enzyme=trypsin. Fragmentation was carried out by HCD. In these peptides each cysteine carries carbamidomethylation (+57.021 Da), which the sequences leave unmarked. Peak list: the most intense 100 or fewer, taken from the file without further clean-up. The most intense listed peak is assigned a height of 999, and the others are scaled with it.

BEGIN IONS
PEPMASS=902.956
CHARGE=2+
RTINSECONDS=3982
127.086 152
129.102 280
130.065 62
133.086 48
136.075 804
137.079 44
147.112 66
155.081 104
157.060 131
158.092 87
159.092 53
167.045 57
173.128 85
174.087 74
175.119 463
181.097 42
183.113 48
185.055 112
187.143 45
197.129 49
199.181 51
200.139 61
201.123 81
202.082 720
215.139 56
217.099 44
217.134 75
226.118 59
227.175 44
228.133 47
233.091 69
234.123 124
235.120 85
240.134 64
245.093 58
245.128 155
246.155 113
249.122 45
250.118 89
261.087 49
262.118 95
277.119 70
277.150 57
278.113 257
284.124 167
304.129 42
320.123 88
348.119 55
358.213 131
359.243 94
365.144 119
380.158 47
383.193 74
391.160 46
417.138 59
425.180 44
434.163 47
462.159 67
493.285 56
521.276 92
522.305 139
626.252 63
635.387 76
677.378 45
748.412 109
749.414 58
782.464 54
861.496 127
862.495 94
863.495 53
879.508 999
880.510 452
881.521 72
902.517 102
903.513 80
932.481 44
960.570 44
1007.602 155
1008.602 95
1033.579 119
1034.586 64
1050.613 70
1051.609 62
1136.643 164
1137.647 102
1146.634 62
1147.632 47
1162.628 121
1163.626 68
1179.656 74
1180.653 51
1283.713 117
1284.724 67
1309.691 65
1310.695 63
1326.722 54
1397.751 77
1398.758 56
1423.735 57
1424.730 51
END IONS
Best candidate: SNYNFEK(carb)PFLYLAR - probable
Modified residues: carbamylation on K7
Bond coverage: 12 of 13
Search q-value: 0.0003
Neutral mass: 1803.897 Da
Residues whose order the peaks leave open: S1-N2
Ion assignments:
immonium Y 136.075
immonium Y iso1 137.079
y1-NH3 158.092
a2 174.087
y1 175.119
b2-NH3 185.055
b2 202.082
internal-PF-CO 217.134
internal-NF-CO 234.123
internal-PF 245.128
y2 246.155
internal-FE-CO 249.122
internal-NY-CO 250.118
internal-NF 262.118
internal-FE 277.119
internal-NY 278.113
b3-NH3 348.119
internal-PFL 358.213
y3 359.243
b3 365.144
internal-NFE 391.160
internal-YNF 425.180
b4-NH3 462.159
internal-PFLY 521.276
y4 522.305
b5 626.252
y5 635.387
y6 782.464
y7 879.508
y7 iso1 880.510
y7 iso2 881.521
y8-NH3 1033.579
y8-NH3 iso1 1034.586
y8 1050.613
y8 iso1 1051.609
y9-NH3 1162.628
y9-NH3 iso1 1163.626
y9 1179.656
y9 iso1 1180.653
y10-NH3 1309.691
y10-NH3 iso1 1310.695
y10 1326.722
y11-NH3 1423.735
y11-NH3 iso1 1424.730